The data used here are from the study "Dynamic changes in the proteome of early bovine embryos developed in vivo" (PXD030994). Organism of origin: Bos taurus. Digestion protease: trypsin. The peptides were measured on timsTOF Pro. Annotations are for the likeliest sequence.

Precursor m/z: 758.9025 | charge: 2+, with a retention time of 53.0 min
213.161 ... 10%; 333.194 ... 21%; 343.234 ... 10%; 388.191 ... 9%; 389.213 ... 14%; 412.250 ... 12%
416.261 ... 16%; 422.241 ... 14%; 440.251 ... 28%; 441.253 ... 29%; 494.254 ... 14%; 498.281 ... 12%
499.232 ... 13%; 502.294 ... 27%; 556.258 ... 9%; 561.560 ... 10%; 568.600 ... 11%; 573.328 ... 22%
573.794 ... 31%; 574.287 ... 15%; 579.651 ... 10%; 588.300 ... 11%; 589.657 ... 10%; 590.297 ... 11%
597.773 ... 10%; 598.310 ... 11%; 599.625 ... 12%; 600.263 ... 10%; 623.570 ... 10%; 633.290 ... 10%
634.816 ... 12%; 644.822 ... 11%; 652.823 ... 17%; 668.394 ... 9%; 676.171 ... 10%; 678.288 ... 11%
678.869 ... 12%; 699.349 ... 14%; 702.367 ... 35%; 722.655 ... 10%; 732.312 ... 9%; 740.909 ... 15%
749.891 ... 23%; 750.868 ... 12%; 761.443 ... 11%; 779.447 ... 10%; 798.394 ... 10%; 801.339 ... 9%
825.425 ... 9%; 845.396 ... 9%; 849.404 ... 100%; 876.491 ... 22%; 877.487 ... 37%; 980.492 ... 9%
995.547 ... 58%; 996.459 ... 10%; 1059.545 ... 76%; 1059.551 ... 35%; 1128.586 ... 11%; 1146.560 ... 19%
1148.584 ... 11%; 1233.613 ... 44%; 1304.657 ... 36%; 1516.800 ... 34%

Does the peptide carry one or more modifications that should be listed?
Yes - oxidation on M8.

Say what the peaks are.
mz,ion
389.21,y(4)
502.29,y(5) +I
573.33,y(6) +A
702.37,y(7) +E
849.40,y(8) +M[+15.9949]
1059.55,y(10) +PI
1146.56,y(11) +S
573.79,y(11)++
1233.61,y(12) +S
1304.66,y(13) +A
652.82,y(13)++
213.16,b(2) +VL
668.39,b(7)
1128.59,b(11)
995.55,y(10)-CH4SO
440.25,b(5)-H2O
749.89,precursor-H2O++
1516.80,precursor

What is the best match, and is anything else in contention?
{"VLASSPIM[+15.9949]EAIGNAK": "99%"}

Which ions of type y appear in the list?
y4, y5, y6, y7, y8, y10, y11, y12 and y13.

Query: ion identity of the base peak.
The signal at m/z 849.404 corresponds to y(8), namely the last 8 residues (MEAIGNAK), charge 1+.

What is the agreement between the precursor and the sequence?
Calc. m/z 758.9056, error -4.1 ppm.